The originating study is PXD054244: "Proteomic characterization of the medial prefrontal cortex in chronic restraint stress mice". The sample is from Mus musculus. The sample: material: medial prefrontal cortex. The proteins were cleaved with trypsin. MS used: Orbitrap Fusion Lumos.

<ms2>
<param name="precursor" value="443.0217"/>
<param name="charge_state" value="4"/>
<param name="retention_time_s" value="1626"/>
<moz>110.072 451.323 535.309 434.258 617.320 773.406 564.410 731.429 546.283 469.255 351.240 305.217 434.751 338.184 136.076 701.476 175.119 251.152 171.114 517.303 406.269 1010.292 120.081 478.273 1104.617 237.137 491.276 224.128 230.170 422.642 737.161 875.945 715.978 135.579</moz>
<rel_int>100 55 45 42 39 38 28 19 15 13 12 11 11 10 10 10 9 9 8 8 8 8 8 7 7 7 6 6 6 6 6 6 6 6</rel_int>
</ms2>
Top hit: (tmtpro)-ETPVHSLHLK(tmtpro)
Assignment confidence: 99%
Modifications: a TMTpro tag on the N-terminus and a TMTpro tag on K10
Elemental formula: C68[13C]14H135N17[15N]4O21
Calculated mass: 1768.0492 Da
Precursor error: +4.8 ppm
Backbone bonds with an ion: 8 of 9
Protein: Adipose-secreted signaling protein (Adissp, Q9D1K7)
Organism: Mus musculus
Observed mass: 1768.058 Da
Labelled peaks:
| m/z | ion |
|---|---|
| 110.072 | imm H |
| 237.137 | internal-VH |
| 251.152 | internal-LH |
| 305.217 | tag ion |
| 338.184 | internal-HSL |
| 351.240 | y3^2 |
| 406.269 | a1 |
| 434.258 | b1 |
| 434.751 | b5^2 |
| 451.323 | y1 |
| 469.255 | b6-H2O^2 |
| 478.273 | b6^2 |
| 517.303 | b2-H2O |
| 535.309 | b2 |
| 564.410 | y2 |
| 701.476 | y3 |
| 731.429 | b4 |